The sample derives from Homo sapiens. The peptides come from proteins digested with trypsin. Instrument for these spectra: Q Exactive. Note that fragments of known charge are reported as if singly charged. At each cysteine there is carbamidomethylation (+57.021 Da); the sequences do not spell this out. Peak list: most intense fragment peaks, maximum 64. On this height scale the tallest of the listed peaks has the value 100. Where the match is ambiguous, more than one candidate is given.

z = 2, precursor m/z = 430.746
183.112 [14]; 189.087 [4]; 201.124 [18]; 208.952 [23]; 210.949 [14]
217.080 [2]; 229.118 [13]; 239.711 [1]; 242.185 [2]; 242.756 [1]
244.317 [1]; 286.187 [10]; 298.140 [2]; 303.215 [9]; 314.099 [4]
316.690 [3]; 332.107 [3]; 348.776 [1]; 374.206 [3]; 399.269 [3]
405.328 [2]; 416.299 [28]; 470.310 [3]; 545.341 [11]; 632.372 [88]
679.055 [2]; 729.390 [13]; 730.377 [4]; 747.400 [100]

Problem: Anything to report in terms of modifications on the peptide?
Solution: No, nothing to report.

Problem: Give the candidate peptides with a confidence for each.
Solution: LDSELRK
Confidence: firm

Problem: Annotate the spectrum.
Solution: 747.400 = y6, 632.372 = y5, 416.299 = y3, 201.124 = a2, 729.390 = y6-H2O, 229.118 = b2, 545.341 = y4, 286.187 = y2-NH3, 303.215 = y2, 314.099 = int DSE-H2O, 189.087 = int SE-CO, 730.377 = y6-NH3, 316.690 = y5++, 374.206 = y6++, 399.269 = y3-NH3, 332.107 = int DSE, 217.080 = int SE, 298.140 = b3-H2O

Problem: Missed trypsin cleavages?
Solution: The missed-cleavage count is 1, with no cut after R6.

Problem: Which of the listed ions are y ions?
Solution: y2, y3, y4, y5 and y6.

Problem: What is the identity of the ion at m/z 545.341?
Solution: m/z 545.341 is due to y4, that is, the last 4 residues (ELRK), charge 1+.

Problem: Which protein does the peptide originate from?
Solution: Titin (TTN, Q8WZ42), residues 24953 to 24959.